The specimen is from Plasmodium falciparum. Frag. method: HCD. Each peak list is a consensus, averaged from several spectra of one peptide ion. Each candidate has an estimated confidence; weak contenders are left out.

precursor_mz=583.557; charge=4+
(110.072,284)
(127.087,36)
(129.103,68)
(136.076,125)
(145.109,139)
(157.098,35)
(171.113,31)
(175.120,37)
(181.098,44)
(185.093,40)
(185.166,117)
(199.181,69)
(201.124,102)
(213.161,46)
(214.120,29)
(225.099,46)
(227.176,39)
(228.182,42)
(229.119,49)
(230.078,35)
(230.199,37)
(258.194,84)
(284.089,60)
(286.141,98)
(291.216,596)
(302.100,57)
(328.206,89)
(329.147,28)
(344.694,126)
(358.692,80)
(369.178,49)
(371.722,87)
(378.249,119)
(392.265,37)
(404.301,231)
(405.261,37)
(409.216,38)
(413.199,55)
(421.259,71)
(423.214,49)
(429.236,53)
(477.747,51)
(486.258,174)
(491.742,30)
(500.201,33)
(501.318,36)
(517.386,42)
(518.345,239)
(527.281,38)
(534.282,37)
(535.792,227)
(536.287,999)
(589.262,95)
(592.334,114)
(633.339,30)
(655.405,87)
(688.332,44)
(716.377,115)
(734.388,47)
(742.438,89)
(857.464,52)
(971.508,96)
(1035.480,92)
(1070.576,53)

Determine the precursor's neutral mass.
That works out to 2330.199 Da: (m/z − 1.00728) × 4.

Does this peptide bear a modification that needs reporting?
Yes, this peptide has an iTRAQ 4-plex tag on the N-terminus and an iTRAQ 4-plex tag on K18.

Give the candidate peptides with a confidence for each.
  (+144.10)-LYDPTEGDIIVNDSHNLK(+144.10) (confident, 99%)

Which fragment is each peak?
291.216 is y1 | 404.301 is y2 | 518.345 is y3 | 655.405 is y4 | 328.206 is y4^2 | 742.438 is y5 | 371.722 is y5^2 | 857.464 is y6 | 429.236 is y6^2 | 971.508 is y7 | 486.258 is y7^2 | 1070.576 is y8 | 535.792 is y8^2 | 592.334 is y9^2 | 258.194 is b1 | 421.259 is b2 | 536.287 is b3 | 633.339 is b4 | 734.388 is b5 | 1035.480 is b8 | 501.318 is y3-NH3 | 477.747 is y7-NH3^2 | 527.281 is y8-NH3^2 | 716.377 is b5-H2O | 230.199 is a1 | 185.166 is internal-IV-CO | 199.181 is internal-II-CO | 201.124 is internal-DI-CO | 213.161 is internal-IV | 214.120 is internal-VN | 225.099 is internal-SH | 227.176 is internal-II | 229.119 is internal-DI | 230.078 is internal-ND | 284.089 is internal-EGD-H2O | 286.141 is internal-GDI | 302.100 is internal-EGD | 329.147 is internal-VND | 500.201 is internal-PTEGD | 110.072 is immonium H | 136.076 is immonium Y | 145.109 is intact tag

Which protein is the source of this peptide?
Multidrug resistance protein 1 (PF3D7_0523000, Q7K6A5), residues 429 to 446.